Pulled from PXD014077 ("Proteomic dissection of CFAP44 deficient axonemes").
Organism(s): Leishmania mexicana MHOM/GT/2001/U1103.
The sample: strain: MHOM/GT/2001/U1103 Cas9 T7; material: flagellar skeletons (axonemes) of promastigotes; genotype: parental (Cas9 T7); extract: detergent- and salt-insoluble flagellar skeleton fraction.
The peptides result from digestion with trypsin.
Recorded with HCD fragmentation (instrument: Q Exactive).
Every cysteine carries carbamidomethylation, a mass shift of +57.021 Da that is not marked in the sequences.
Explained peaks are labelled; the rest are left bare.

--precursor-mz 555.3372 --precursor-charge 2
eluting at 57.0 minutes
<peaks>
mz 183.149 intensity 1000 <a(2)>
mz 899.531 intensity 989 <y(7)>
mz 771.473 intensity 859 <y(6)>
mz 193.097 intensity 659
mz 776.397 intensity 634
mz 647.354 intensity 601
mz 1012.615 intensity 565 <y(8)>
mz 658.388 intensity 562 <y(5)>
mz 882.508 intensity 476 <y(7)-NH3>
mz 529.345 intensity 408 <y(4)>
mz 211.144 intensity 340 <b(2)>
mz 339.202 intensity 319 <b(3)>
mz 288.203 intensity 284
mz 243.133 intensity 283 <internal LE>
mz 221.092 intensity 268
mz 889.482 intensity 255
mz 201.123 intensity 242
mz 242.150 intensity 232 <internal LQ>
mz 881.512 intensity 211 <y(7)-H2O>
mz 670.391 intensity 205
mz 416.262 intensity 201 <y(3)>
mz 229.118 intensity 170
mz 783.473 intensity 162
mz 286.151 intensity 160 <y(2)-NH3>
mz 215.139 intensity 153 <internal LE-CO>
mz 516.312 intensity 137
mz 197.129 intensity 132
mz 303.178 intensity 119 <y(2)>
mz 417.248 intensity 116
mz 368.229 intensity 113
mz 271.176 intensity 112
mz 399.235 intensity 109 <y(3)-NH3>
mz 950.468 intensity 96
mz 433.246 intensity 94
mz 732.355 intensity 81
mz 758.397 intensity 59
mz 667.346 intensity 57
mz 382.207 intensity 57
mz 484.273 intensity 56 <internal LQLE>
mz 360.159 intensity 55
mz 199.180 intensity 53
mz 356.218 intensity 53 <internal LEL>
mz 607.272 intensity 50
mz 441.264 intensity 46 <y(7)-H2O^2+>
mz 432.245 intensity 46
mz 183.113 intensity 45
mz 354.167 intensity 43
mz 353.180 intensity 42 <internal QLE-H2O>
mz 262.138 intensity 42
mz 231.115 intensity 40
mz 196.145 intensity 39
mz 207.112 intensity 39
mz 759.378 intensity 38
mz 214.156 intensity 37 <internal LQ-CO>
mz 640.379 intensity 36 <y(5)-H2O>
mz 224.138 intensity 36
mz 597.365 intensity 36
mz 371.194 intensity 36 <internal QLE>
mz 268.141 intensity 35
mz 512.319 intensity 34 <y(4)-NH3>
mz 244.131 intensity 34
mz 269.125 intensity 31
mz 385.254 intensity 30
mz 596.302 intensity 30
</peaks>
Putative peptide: PLQLELLQR 99%
Formula: C50H88N14O14; Theoretical neutral mass: 1108.6604 Da; Precursor mass error: -0.5 ppm; Share of listed intensity explained: 58%; Bond coverage: 7 of 8; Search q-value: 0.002; From protein: Dynein heavy chain, cytoplasmic (LMXM_25_0980, E9AXH6); Protein positions: 1166-1174; Precursor neutral mass: 1108.660 Da; Order not fixed by the main ion series: Q8-R9